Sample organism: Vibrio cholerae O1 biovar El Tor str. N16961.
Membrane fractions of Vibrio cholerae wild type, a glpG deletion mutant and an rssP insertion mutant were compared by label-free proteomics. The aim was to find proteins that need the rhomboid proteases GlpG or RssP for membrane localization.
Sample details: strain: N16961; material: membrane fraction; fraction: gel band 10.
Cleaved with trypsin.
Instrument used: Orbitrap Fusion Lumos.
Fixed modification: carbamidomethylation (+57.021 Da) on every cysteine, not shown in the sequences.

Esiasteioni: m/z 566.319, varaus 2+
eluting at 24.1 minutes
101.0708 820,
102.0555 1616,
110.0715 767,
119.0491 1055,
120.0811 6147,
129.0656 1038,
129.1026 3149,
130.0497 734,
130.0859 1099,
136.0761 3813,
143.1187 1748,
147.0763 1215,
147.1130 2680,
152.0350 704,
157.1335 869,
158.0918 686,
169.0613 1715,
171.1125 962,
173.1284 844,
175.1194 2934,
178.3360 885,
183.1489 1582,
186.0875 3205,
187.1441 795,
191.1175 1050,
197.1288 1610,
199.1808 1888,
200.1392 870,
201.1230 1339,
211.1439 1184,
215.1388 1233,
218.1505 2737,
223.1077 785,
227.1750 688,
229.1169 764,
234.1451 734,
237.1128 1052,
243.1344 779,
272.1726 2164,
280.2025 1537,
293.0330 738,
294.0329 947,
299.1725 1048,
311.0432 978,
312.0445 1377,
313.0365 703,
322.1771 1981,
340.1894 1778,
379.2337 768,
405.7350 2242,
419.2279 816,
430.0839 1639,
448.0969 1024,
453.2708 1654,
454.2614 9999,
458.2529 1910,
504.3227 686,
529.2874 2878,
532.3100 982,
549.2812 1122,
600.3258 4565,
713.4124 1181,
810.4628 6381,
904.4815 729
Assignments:
175.1194 y1 +R
272.1726 y2 +P
458.2529 y3 +W
529.2874 y4 +A
600.3258 y5 +A
713.4124 y6 +L
810.4628 y7 +P
405.7350 y7++
454.2614 y8++ +P
322.1771 b3 +[-17.0265]-QLP
419.2279 b4 +P
532.3100 b5 +L
158.0918 y1-NH3
197.1288 a2
379.2337 int. PPLA
101.0708 imm Q
Leading candidate: [-17.0265]-QLPPLAAWPR
Confidence in the match: 99%
Alternative assignments: none in contention
Matched intensity: 38%
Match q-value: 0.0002
From protein: Type II secretion system protein C (epsC, P45777)
Residues: 5-14
Taxon: Vibrio cholerae